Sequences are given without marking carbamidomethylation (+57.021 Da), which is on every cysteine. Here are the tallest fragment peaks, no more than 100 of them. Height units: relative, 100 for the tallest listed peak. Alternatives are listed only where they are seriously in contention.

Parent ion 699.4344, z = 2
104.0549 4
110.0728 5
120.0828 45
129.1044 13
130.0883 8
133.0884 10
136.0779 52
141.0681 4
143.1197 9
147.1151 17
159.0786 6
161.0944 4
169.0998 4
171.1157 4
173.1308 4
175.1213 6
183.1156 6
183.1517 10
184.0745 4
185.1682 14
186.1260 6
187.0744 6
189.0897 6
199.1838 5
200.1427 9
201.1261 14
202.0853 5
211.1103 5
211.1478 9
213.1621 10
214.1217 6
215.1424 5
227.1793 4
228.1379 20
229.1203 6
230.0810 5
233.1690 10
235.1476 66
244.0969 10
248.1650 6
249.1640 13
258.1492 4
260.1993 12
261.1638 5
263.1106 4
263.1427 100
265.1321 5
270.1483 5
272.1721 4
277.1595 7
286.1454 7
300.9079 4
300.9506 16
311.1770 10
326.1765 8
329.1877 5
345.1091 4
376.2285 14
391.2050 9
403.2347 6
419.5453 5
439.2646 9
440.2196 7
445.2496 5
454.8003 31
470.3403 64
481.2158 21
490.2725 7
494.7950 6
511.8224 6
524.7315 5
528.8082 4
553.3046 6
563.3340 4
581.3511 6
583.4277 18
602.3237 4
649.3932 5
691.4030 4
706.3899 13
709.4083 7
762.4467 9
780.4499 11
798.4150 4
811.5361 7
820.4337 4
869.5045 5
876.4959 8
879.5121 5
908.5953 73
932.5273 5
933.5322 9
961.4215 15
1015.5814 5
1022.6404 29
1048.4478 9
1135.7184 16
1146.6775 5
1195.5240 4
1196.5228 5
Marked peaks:
147.1151 y1
260.1993 y2
470.3403 y4
583.4277 y5
811.5361 y7
908.5953 y8
454.8003 y8++
1022.6404 y9
511.8224 y9++
1135.7184 y10
263.1427 b2
376.2285 b3
490.2725 b4
129.1044 y1-H2O
130.0883 y1-NH3
798.4150 b7-NH3
235.1476 a2
183.1517 internal-PI-CO
199.1838 internal-IL-CO
200.1427 internal-IN-CO
201.1261 internal-ID-CO
211.1478 internal-PI
227.1793 internal-IL
228.1379 internal-IN
229.1203 internal-ID
249.1640 internal-YI-CO
277.1595 internal-YI
326.1765 internal-PID
391.2050 internal-YIN
439.2646 internal-PIDI
440.2196 internal-NPID
136.0779 Y immonium
Candidate sequences:
* VYINPIDIPILK - 0.99
Formula: C68H112N14O17 | Intensity explained: 58% | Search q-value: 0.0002 | Protein: MepB protein (BTBSAS_60089, A0A1D2LGJ7) | Organism: Brochothrix thermosphacta | Measured neutral mass: 1396.854 Da

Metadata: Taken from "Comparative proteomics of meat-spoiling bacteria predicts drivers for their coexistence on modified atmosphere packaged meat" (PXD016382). Cleaved with trypsin. Instrument: Q Exactive HF-X, HCD.